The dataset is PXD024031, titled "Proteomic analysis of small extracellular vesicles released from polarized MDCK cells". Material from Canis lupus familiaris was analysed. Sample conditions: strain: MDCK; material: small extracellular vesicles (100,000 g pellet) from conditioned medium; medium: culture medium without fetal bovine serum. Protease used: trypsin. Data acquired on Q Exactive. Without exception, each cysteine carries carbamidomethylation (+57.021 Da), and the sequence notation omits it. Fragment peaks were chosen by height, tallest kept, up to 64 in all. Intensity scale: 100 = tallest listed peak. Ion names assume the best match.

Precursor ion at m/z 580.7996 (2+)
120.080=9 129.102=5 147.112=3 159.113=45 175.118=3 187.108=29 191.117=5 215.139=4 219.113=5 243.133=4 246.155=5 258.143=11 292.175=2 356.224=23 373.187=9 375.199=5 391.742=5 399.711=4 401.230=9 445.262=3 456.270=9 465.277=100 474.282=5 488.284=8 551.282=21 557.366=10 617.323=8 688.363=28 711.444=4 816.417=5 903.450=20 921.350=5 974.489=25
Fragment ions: 159.113: a2+, 175.118: y1+, 187.108: b2+, 215.139: internal EI-CO, 243.133: internal EI, 246.155: y2+, 258.143: b3+, 375.199: y3+, 399.711: y7-H2O++, 488.284: y4+, 617.323: y5+, 688.363: y6+, 816.417: y7+, 903.450: y8+, 974.489: y9+
First choice: SVASQAEIEAR
Confidence in the match: near certain, 99%
Next best: -
Modified residues: none; Elemental formula: C47H81N15O19; Calculated monoisotopic mass: 1159.5833 Da; Mass error: +1.1 ppm; Share of listed intensity explained: 47%; Source protein: Zinc finger FYVE-type containing 19 (ZFYVE19, A0A8I3SBX7); Neutral mass: 1159.585 Da